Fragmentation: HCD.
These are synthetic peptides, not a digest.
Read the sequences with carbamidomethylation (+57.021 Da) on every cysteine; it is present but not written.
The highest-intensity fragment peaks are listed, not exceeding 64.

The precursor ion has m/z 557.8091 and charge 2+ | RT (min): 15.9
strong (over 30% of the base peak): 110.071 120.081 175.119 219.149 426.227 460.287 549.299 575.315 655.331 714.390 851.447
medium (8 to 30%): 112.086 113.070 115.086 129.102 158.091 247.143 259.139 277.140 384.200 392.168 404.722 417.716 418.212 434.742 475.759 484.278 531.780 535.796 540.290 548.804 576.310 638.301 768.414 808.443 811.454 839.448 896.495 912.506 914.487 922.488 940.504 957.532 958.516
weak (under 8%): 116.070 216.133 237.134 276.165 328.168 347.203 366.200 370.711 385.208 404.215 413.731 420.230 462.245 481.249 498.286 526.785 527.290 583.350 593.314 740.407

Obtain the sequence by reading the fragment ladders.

The precursor at m/z 557.8091, charge 2+, has a neutral mass of 1113.604 Da.

y ladder (C-terminus first), start = water + proton (19.018):
y1 175.119: +156.101 = R
y2 276.165: +101.046 = T
y3 347.203: +71.038 = A
y4 460.287: +113.084 = L/I
y5 575.315: +115.028 = D
Step from the final y ion to the whole peptide (MH+): 539.30 = a stretch of undetermined residues

b ions read from the N-terminal end; the starting point is a proton (1.007):
b2 247.143: +246.136 = a gap consistent with F + V
b3 384.200: +137.057 = H
b5 655.331: +271.131 = a gap consistent with D + R
b6 768.414: +113.083 = L/I
b7 839.448: +71.034 = A
b8 940.504: +101.056 = T
From the last b ion to the whole peptide (MH+, less water): 156.10 = R

Joining the ladders at b 384.200 and y 575.315: 156.10 = R

That gives [gap 246.136]HRDLATR; these steps do not settle the rest. Each L may be isoleucine.

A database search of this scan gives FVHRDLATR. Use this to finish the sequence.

The gap of 246.136 is FV, calculated 246.137.
Whole peptide: calculated 1113.604 Da, measured 1113.604.

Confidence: confident
Peak identities:
110.071: H immonium
112.086: R-NH3 immonium
120.081: F immonium
158.091: y1-NH3
175.119: y1
219.149: a2
237.134: internal VH
247.143: b2
259.139: y2-NH3
276.165: y2
328.168: b5²⁺
347.203: y3
384.200: b3
420.230: b7²⁺
426.227: y7-NH3²⁺
434.742: y7²⁺
460.287: y4
462.245: b8-NH3²⁺
475.759: y8-NH3²⁺
484.278: y8²⁺
548.804: prec-H2O²⁺
549.299: prec-NH3²⁺
575.315: y5
638.301: b5-NH3
655.331: b5
714.390: y6-NH3
768.414: b6
811.454: a7
839.448: b7
851.447: y7-NH3
912.506: a8
922.488: b8-H2O
940.504: b8